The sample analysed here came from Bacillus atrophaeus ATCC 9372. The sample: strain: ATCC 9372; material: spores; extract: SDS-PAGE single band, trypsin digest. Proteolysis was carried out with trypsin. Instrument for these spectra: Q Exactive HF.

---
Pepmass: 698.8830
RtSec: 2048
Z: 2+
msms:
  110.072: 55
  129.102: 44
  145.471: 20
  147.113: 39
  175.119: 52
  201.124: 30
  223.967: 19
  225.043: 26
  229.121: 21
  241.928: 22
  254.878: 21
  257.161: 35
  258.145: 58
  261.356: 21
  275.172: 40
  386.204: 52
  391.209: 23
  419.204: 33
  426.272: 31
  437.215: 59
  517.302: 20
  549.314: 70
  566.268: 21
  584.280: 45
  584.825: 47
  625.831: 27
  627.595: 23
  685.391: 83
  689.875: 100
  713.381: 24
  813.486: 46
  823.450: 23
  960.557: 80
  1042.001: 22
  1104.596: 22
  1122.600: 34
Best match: EVAHFKPAIEQK [99%]
Modifications: none; Calculated mass: 1395.7510 Da; Error: +0.3 ppm; Explained intensity: 76%; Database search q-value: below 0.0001; From protein: Argininosuccinate synthase (argG, A0ABM5LZZ9); Residues: 295-306; Observed mass: 1395.751 Da
Matched peaks:
147.11 → y1
275.17 → y2
517.30 → y4
685.39 → y6
813.49 → y7
960.56 → y8
549.31 → y9 2+
584.83 → y10 2+
229.12 → b2
437.22 → b4
584.28 → b5
1122.60 → b10
625.83 → b11 2+
129.10 → y1-H2O
257.16 → y2-H2O
258.15 → y2-NH3
386.20 → y3-H2O
419.20 → b4-H2O
566.27 → b5-H2O
1104.60 → b10-H2O
201.12 → a2
689.88 → prec-H2O 2+
110.07 → immonium H